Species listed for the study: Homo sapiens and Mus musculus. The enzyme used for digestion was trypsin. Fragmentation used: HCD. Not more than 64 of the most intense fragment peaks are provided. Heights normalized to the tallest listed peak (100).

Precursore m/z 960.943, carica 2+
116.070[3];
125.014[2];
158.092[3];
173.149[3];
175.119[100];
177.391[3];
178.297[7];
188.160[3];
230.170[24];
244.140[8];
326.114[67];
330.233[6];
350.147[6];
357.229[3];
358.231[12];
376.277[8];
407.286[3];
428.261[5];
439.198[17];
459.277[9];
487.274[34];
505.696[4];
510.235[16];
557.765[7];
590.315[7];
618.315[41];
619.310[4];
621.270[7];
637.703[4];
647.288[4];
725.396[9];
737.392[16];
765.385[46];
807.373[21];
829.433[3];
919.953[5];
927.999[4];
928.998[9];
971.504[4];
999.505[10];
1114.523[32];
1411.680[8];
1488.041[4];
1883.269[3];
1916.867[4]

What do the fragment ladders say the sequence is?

In neutral form, the 2+ precursor at m/z 960.943 has a mass of 1919.871 Da.

y ions: C-terminus first, starting mass water plus a proton (19.018):
y1 175.119: +156.101 = R
y2 326.114: +150.995 = C(+47.98)
y3 439.198: +113.084 = L/I
y4 510.235: +71.037 = A
y ion 807.373: +297.138 = an unassigned stretch
From the end of the y ladder to the whole peptide (MH+): 1113.51 = an unassigned stretch

With a proton (1.007) as the starting point, the b ladder from the N-terminus reads:
b1 358.231: +357.224 = Q with the terminal +229.16
b2 487.274: +129.043 = E
b3 618.315: +131.041 = M
b4 765.385: +147.070 = F
b6 999.505: +234.120 = a gap that could be A + Y, or F + S, or H + P
b7 1114.523: +115.018 = D

These singly charged ions give only part of the sequence: (+229.16)-QEMF<gap 234.120>D<gap 297.138>ALC(+47.98)R. Any L could be I.

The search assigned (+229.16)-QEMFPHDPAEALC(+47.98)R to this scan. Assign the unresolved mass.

- PH: calculated 234.112, observed 234.120
- PAE: calculated 297.132, observed 297.138
Its calculated mass is 1919.871 Da, and the precursor gives 1919.871.

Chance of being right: 0.90
Peaks accounted for: 158.092 (y1-NH3), 175.119 (y1), 230.170 (whole tag), 326.114 (y2), 330.233 (a1), 350.147 (internal PHD), 358.231 (b1), 439.198 (y3), 459.277 (a2), 487.274 (b2), 510.235 (y4), 557.765 (b7++), 590.315 (a3), 618.315 (b3), 621.270 (y5-H2O), 737.392 (a4), 765.385 (b4), 807.373 (y7), 971.504 (a6), 999.505 (b6), 1114.523 (b7)